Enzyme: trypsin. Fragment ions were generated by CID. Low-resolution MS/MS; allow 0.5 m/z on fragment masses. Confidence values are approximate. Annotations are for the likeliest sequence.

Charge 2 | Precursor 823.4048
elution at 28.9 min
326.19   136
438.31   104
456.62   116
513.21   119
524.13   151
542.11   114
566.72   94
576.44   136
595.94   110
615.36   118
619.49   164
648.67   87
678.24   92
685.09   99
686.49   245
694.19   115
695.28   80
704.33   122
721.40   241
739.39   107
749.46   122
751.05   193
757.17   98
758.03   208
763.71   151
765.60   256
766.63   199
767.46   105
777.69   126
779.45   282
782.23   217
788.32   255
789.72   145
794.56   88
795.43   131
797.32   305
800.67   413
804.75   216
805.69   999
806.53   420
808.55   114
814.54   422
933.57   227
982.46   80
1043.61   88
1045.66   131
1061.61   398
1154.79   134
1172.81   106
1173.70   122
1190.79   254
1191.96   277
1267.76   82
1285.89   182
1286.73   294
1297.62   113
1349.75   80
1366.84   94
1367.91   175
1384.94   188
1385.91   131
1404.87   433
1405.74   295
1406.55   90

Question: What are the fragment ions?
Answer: y5 576.44 | y9 933.57 | y10 1061.61 | y11 1190.79 | y11(2+) 595.94 | y13 1404.87 | b4 456.62 | b12 1285.89 | b13 1384.94 | y11-NH3 1173.70 | b11-NH3 1154.79 | b12-H2O 1267.76 | b13-H2O 1366.84 | b13-NH3 1367.91 | p-H2O(2+) 814.54 | b13 iso1 1385.91 | y13 iso1 1405.74

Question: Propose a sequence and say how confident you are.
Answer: LQTIEQNGGETNVKD
Estimated probability: 99%

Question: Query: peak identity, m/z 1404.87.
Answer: The m/z 1404.87 peak is y13, meaning the last 13 residues (TIEQNGGETNVKD), charge 1+.

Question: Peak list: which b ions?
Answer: b4, b12 and b13.

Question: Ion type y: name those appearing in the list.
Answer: y5, y9, y10, y11 and y13.